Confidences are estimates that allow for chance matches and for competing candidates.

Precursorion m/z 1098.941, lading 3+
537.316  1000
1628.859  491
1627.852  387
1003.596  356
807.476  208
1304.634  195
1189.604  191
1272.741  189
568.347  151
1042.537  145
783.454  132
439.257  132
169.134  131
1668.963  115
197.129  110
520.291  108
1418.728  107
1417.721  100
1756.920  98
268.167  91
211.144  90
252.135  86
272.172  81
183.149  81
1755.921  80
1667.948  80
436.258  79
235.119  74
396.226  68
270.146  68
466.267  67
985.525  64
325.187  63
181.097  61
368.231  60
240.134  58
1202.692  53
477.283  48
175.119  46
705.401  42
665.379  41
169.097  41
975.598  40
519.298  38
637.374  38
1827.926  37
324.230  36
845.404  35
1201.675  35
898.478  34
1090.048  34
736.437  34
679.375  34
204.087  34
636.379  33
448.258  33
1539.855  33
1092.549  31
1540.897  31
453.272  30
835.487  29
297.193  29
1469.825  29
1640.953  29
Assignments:
* 175.12 = y1
* 272.17 = y2
* 537.32 = y5
* 636.38 = y6
* 783.45 = y7
* 898.48 = y8
* 985.53 = y9
* 1042.54 = y10
* 1189.60 = y11
* 1304.63 = y12
* 1417.72 = y13
* 1627.85 = y15
* 1755.92 = y17
* 297.19 = b3
* 568.35 = b6
* 736.44 = b8
* 807.48 = b9
* 1003.60 = b11
* 1272.74 = b14
* 1667.95 = b19
* 520.29 = y5-17
* 975.60 = a11
* 169.10 = int(PA)
* 169.13 = int(PV-28)
* 183.15 = int(LP-28)
* 197.13 = int(PV)
* 211.14 = int(LP)
* 240.13 = int(PAA)
* 252.14 = int(PAT-18)
* 268.17 = int(GLP)
* 270.15 = int(PAT)
* 324.23 = int(PLL)
* 325.19 = int(PVAG)
* 396.23 = int(PVAGA)
* 436.26 = int(PAAPV)
* 439.26 = int(PLLD)
* 466.27 = int(PVPTA)
* 1418.73 = y13 iso1
* 1628.86 = y15 iso1
* 1668.96 = b19 iso1
* 1756.92 = y17 iso1
Best hit: KPATGLPAAPVPTAPVAGAPLLDFGSDFVPPAPR
ID confidence: 99%
Modified residues: none; Formula: C154H240N38O42; Calculated mass: 3293.7812 Da; Bonds covered: 19 of 33; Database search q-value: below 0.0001; Protein match: Reticulon (RTN4, A0A6J2FHS8); Position in protein: 60-93; Taxon: Zalophus californianus; Measured neutral mass: 3293.801 Da

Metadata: Organism(s): Zalophus californianus. Experimental condition: material: cerebrospinal fluid; setting: stranded animals in rehabilitation, collected post-mortem. Proteins were cut into peptides with trypsin. MS/MS acquired on Orbitrap Fusion Lumos.